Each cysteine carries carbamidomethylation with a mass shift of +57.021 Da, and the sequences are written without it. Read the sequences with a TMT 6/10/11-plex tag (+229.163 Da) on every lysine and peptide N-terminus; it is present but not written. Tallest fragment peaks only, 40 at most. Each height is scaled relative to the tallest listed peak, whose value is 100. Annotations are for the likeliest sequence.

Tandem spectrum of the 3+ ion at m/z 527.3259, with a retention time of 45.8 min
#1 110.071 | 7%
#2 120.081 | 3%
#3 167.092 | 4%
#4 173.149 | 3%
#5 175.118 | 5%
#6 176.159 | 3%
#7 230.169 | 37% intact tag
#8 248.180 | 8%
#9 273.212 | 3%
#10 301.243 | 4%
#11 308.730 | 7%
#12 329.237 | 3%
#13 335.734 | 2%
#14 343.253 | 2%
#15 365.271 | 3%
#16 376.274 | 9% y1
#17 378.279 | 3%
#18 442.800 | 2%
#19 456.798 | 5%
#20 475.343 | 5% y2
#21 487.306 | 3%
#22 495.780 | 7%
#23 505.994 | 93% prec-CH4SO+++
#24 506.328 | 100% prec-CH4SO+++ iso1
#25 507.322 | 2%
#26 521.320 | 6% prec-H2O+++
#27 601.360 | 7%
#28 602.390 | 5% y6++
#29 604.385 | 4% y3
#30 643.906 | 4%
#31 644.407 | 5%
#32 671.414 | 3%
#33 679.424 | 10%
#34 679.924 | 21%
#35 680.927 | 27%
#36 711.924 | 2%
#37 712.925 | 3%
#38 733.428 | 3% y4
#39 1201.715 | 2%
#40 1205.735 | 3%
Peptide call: M(ox)KIEEVK
Estimated confidence: 90%
Could also be: n/a
Mods: oxidation on M1
Precursor mass error: -4.1 ppm
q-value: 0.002
Protein match: RuvB-like 1 (Ruvbl1, P60122)
Protein positions: 1-7
Organism: Mus musculus
Measured neutral mass: 1578.956 Da
Stretches of unproven order: K2-I3

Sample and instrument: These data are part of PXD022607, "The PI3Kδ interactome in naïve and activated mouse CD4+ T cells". The sample was sourced from Mus musculus. Sample details: material: CD4+ T cell blasts; extract: streptavidin affinity purification; mixed: p110δ-AviTag vs control pull-down, unstimulated vs TCR-stimulated. Proteins were proteolysed with trypsin. Note that the data were acquired on Q Exactive Plus with HCD fragmentation.